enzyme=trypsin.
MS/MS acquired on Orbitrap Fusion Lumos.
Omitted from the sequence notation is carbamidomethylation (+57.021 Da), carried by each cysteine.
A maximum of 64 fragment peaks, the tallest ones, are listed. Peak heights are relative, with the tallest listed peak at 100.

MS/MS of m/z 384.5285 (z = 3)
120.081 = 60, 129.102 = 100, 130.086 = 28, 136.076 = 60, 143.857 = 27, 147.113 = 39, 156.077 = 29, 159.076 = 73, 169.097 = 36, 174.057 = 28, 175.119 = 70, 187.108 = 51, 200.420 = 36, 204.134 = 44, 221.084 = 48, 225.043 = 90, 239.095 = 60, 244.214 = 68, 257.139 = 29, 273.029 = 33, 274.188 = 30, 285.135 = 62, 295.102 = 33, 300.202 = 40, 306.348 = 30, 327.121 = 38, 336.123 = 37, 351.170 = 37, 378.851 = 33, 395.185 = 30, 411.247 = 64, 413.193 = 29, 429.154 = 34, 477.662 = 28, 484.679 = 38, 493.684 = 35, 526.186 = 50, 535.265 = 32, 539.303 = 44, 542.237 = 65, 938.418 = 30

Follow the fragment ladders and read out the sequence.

The 3+ precursor ion, m/z 384.5285, has neutral mass 1150.564 Da.

y series from the C-terminal end, starting value H2O + H+ (19.018):
y1 175.119: +156.101 = R
y2 274.188: +99.069 = V
y3 411.247: +137.059 = H
y4 539.303: +128.056 = Q
End of the y ladder to MH+: 612.27 = a stretch that the mass alone does not identify

b series, reading in from the N-terminus, initial value a proton (1.007):
b2 285.135: +284.128 = possibly F + H
b3 413.193: +128.058 = Q
b4 542.237: +129.044 = E

Joining the ladders at b 542.237 and y 539.303: 71.04 = A

Reading, N- to C-terminus: <284.128>QEAQHVR (unresolved stretches are given as masses).

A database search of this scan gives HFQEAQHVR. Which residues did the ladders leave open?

HF accounts for the 284.128 gap (calc. 284.127).
Its calculated mass is 1150.563 Da, and the precursor gives 1150.564.

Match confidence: 99%
Peak identities: [(175.119, "y1"), (542.237, "b4"), (411.247, "y3"), (285.135, "b2"), (120.081, "imm F"), (539.303, "y4"), (378.851, "precursor-NH3(3+)"), (395.185, "b3-H2O"), (274.188, "y2"), (257.139, "a2"), (413.193, "b3")]